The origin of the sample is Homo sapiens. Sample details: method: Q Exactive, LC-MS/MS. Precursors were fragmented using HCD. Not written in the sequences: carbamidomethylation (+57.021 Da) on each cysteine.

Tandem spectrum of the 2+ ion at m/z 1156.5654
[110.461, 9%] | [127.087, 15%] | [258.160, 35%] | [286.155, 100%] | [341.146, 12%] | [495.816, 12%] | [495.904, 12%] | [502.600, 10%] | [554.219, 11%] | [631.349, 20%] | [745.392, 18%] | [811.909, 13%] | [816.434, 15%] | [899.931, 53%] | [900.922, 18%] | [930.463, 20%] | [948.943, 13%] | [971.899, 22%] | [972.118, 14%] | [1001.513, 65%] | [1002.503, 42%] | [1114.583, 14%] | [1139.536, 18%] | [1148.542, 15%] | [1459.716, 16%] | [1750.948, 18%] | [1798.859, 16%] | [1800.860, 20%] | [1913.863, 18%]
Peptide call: VWLDPNETNEIANANSRQQI, 90%
Mods: none; Molecular formula: C98H154N30O35; Mass error: -1.3 ppm; Stretches of unproven order: V1-W2, P5-E10, S16-I20
Fragment ions: a2 258.160 | b2 286.155 | int. PNE 341.146 | y5 631.349 | y6 745.392 | y7 816.434 | y16(2+) 899.931 | y8 930.463 | y17-17(2+) 948.943 | y9 1001.513 | y10 1114.583 | y16 1798.859 | y17 1913.863